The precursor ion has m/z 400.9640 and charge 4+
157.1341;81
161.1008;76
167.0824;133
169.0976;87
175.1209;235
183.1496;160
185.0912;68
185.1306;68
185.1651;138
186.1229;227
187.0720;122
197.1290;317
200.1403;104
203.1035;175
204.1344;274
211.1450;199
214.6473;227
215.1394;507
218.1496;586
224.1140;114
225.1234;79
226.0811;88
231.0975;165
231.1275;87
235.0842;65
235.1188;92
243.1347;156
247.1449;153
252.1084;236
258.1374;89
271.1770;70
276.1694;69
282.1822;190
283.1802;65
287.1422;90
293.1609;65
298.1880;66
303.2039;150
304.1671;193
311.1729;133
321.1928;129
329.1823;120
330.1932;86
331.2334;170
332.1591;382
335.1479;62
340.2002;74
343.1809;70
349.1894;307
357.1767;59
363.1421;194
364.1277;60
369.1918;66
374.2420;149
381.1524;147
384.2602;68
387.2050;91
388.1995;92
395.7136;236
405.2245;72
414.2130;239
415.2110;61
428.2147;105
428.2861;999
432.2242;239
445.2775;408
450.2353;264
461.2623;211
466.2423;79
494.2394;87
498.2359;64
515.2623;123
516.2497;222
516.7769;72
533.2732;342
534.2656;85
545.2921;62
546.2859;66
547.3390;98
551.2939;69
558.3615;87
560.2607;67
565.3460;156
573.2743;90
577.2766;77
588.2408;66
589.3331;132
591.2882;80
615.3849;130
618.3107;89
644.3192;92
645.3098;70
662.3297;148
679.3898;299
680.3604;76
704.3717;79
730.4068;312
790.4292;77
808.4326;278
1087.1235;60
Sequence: [Carbamidomethyl]-KYTTELENHPLAK
ID confidence: tentative
Alternatives: K[Carbamidomethyl]YTTELENHPLAK (tentative)
Same sequence; the site is what is uncertain.
Precursor neutral mass: 1599.827 Da
Peak labels (top candidate): 218.1496 -> y2, 331.2334 -> y3, 428.2861 -> y4, 214.6473 -> y4^2+, 565.3460 -> y5, 283.1802 -> y5^2+, 679.3898 -> y6, 340.2002 -> y6^2+, 808.4326 -> y7, 461.2623 -> y8^2+, 186.1229 -> b1, 349.1894 -> b2, 450.2353 -> b3, 200.1403 -> y2-H2O, 790.4292 -> y7-H2O, 395.7136 -> y7-H2O^2+, 516.7769 -> y9-H2O^2+, 618.3107 -> y11-NH3^2+, 332.1591 -> b2-NH3, 432.2242 -> b3-H2O, 533.2732 -> b4-H2O, 534.2656 -> b4-NH3, 388.1995 -> b6-H2O^2+, 321.1928 -> a2, 282.1822 -> int(PLA), 357.1767 -> int(LEN), 363.1421 -> int(ENH-H2O), 381.1524 -> int(ENH), 494.2394 -> int(LENH)

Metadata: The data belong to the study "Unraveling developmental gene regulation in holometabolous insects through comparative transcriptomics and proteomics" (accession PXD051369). Sample: Bombyx mori. The digest was prepared with trypsin. Precursors were fragmented using HCD; instrument: Orbitrap Exploris 480.